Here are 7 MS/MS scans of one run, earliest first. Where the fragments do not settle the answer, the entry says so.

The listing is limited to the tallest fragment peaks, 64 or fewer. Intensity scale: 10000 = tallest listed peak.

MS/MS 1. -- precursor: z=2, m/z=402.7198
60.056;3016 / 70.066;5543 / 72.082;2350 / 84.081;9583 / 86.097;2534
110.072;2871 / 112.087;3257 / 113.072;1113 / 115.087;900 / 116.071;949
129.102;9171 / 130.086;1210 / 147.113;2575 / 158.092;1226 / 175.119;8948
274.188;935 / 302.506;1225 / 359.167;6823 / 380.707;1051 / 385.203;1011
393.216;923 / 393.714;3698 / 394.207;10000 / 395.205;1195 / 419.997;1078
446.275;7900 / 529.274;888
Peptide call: no confident match

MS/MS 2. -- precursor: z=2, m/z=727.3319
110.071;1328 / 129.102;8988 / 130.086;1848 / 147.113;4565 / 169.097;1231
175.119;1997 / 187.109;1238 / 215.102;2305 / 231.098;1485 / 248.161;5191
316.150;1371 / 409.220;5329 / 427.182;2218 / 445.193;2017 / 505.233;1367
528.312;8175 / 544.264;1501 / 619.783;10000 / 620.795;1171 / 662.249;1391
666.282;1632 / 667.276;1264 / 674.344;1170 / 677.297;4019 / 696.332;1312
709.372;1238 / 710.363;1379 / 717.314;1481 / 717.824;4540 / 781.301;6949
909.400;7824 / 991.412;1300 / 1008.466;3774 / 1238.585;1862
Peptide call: not identified

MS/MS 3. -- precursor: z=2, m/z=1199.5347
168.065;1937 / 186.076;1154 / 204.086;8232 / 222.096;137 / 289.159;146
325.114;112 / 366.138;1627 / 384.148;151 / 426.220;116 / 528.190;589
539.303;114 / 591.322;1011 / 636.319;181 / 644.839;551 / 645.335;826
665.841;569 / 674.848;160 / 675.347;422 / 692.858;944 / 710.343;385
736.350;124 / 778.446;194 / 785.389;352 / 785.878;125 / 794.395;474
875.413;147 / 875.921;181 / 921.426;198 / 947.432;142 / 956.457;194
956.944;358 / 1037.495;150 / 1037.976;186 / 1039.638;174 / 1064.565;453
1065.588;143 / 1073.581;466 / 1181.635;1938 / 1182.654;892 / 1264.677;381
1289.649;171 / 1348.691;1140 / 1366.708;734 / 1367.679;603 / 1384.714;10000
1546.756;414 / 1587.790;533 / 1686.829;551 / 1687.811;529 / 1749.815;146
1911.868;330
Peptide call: no peptide assigned

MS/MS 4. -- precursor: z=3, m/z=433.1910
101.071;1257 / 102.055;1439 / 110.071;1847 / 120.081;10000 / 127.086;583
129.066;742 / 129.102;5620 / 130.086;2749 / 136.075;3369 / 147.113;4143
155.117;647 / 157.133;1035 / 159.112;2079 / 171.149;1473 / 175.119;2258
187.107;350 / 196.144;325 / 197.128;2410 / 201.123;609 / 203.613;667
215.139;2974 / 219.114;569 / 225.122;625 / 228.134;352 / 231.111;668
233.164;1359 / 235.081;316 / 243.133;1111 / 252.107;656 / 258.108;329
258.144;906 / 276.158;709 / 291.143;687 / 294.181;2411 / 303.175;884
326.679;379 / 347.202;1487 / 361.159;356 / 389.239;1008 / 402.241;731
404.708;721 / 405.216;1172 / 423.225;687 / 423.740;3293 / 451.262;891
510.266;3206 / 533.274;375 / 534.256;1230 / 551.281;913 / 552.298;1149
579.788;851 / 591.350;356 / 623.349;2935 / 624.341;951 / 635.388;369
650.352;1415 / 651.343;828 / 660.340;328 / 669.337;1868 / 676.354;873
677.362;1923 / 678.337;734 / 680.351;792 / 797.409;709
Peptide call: unidentified

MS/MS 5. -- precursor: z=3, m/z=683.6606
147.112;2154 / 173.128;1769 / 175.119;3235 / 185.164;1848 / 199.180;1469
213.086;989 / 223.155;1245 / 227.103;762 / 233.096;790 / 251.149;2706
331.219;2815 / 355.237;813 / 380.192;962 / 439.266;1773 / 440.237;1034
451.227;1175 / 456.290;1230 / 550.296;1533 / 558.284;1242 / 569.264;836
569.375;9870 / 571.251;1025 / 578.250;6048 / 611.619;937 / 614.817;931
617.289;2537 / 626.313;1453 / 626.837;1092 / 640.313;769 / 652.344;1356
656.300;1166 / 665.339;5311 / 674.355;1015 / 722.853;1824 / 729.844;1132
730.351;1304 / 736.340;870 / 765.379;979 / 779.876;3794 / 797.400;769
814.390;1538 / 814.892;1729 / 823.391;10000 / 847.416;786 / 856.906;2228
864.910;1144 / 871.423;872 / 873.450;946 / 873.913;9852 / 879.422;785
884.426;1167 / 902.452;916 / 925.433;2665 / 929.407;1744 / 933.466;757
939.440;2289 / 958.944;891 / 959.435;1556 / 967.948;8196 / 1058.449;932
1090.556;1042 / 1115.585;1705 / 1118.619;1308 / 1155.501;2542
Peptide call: no peptide assigned
Some peaks fit a peptide that may have been co-isolated: VIPEDSGVYTC[Carbamidomethyl]K (2+), giving 147.112 y1, 571.251 y4, 797.400 b8, 929.407 y8, 1058.449 y9, 1155.501 y10

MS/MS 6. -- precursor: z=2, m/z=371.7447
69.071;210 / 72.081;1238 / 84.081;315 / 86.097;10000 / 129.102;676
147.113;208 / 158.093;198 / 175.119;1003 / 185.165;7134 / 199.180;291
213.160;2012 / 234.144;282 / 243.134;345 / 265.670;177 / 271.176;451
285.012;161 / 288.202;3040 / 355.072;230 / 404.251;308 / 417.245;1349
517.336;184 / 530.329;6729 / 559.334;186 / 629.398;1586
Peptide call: unknown

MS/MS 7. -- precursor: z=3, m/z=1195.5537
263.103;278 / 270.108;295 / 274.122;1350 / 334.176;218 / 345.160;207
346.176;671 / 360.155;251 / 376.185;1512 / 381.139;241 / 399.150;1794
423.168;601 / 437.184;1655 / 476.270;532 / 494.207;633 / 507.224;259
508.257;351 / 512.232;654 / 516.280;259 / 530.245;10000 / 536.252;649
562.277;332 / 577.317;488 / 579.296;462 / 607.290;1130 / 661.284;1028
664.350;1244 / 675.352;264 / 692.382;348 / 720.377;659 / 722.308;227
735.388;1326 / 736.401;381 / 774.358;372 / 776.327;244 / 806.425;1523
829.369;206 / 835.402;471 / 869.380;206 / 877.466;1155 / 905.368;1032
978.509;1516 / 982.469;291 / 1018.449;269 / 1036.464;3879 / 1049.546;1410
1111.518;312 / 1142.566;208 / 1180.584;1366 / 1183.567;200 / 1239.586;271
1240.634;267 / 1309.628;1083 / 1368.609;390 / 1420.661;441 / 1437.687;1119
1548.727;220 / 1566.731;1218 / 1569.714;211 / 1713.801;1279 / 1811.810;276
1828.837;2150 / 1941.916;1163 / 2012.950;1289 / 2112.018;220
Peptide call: no peptide assigned

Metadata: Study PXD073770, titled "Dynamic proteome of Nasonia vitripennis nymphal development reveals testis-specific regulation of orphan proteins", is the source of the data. Source species: Nasonia vitripennis. The protein sample was treated with trypsin for digestion. Spectra from Q Exactive HF.